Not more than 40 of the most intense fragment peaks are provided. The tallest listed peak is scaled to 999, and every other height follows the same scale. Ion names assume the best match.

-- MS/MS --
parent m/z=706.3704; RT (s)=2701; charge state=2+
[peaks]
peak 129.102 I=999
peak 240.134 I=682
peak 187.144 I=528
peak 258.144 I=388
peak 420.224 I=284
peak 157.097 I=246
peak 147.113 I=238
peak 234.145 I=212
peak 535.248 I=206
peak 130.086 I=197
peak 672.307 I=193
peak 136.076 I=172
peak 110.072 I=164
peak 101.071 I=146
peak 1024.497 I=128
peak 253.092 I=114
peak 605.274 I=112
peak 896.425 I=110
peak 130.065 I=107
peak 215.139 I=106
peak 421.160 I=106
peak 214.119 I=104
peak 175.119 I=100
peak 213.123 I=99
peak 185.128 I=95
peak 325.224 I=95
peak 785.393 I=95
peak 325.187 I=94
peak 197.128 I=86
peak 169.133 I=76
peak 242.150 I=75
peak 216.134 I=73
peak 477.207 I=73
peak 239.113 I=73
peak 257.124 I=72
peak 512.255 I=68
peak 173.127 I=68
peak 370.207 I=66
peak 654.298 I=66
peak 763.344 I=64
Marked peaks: 147.11 is y_1 +K, 234.15 is y_2 +S, 420.22 is y_3 +W, 535.25 is y_4 +D, 672.31 is y_5 +H, 785.39 is y_6 +I, 157.10 is b_2 +GV, 258.14 is b_3 +T, 130.09 is y_1-NH3, 216.13 is y_2-H2O, 654.30 is y_5-H2O, 896.43 is y_7-NH3, 512.26 is y_8-H2O++, 240.13 is b_3-H2O, 129.10 is a_2, 187.14 is internal-TI-CO, 197.13 is internal-TI-H2O, 215.14 is internal-TI, 242.15 is internal-IQ, 253.09 is internal-HD, 257.12 is internal-QQ, 370.21 is internal-IQQ, 101.07 is imm Q, 110.07 is imm H
Candidate: GVTIQQIHDWSK 0.99
PTMs: none; Chemical formula: C63H98N18O19; Precursor error: +0.5 ppm; Bond coverage: 8 of 11; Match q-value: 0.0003; From protein: Carbamoyl phosphate synthase large chain (carB, A0A0B6AD44); Protein positions: 442-453; Observed mass: 1410.726 Da

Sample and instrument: Species of origin: Priestia megaterium NBRC 15308 = ATCC 14581. Conditions of this sample: strain: NBRC 15308 (ATCC 14581). The sample was digested using trypsin. The measurements were made on Q Exactive.